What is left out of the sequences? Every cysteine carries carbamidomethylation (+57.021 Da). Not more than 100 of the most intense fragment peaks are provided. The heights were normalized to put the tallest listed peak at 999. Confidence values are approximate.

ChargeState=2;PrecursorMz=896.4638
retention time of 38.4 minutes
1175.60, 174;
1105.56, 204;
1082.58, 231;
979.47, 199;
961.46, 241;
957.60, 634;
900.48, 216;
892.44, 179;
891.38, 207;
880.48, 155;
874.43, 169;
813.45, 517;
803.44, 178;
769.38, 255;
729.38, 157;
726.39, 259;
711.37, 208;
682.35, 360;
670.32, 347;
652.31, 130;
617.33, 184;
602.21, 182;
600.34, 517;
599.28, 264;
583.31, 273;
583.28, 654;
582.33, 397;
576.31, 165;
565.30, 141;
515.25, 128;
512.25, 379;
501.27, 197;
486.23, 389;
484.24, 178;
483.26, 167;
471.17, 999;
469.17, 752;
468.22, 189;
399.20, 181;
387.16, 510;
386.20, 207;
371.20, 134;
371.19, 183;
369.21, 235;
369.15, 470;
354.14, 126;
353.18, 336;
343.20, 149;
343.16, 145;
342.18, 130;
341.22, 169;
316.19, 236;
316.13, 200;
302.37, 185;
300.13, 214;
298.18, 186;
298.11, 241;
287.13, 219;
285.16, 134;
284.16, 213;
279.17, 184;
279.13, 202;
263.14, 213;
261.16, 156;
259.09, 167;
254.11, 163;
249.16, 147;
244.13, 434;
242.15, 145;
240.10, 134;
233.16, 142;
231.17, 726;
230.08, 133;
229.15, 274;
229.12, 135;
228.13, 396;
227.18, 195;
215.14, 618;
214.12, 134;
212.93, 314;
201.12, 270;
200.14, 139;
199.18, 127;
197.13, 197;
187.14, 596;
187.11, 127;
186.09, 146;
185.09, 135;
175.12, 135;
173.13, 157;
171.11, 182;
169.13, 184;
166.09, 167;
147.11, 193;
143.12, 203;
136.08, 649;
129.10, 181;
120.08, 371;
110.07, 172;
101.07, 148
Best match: TITANVEYSPVSGGGGAVL 0.99
Formula: C78H126N20O28
Theoretical neutral mass: 1790.9050 Da
Precursor mass error: +4.5 ppm
Matched intensity: 38%
Backbone bonds with an ion: 9 of 18
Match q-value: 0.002
Precursor neutral mass: 1790.913 Da
Peaks accounted for:
231.17,y2 +VL
617.33,y8
813.45,y10 +PV
900.48,y11 +S
215.14,b2 +TI
316.19,b3 +T
501.27,b5 +AN
600.34,b6 +V
729.38,b7 +E
892.44,b8 +Y
979.47,b9 +S
1175.60,b11 +PV
341.22,y4-H2O
197.13,b2-H2O
298.18,b3-H2O
369.21,b4-H2O
483.26,b5-H2O
484.24,b5-NH3
582.33,b6-H2O
583.31,b6-NH3
711.37,b7-H2O
874.43,b8-H2O
961.46,b9-H2O
187.14,a2
186.09,int(GGA)
228.13,int(GAV)
244.13,int(VSG)
284.16,int(SPV)
285.16,int(ANV)
287.13,int(TAN)
343.16,int(NVE)
371.19,int(SPVS)
386.20,int(TANV)
136.08,Imm-Y

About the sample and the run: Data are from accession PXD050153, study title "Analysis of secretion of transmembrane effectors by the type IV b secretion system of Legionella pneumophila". Sample origin: Legionella pneumophila. Proteins were proteolysed with trypsin. Instrument: Q Exactive, HCD.